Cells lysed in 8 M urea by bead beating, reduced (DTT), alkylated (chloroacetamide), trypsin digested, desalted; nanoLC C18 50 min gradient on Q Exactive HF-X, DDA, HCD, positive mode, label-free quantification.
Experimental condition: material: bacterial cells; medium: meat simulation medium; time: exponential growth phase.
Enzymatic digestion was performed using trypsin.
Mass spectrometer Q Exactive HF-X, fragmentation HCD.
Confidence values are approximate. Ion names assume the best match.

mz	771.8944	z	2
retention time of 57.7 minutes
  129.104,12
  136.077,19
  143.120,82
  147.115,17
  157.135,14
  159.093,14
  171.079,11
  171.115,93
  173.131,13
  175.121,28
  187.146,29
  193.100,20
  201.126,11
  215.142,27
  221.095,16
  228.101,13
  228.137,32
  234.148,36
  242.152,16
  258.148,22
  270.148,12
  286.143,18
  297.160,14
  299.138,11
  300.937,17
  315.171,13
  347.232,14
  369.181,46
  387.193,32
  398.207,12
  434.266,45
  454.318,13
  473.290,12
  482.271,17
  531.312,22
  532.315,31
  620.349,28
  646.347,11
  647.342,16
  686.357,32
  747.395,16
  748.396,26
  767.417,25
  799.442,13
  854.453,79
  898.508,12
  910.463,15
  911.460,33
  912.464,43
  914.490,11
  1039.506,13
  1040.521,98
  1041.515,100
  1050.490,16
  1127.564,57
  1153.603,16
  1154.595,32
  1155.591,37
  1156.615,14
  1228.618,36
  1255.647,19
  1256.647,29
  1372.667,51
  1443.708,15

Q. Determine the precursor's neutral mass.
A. The neutral mass is 1541.774 Da, from (m/z − 1.00728) × 2.

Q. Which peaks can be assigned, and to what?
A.
y1-H2O 129.104
a2 143.120
y1 147.115
immonium W 159.093
b2 171.115
int SL-CO 173.131
int SL 201.126
b3 228.137
y2 234.148
b4-H2O 297.160
b4 315.171
y3 347.232
b5-H2O 398.207
y4 434.266
y5 620.349
y6 767.417
y7 854.453
y9 1127.564
y10 1228.618
y12 1372.667
y13 1443.708

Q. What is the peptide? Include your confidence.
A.
- VAGSTSWSFWSLSK - 99%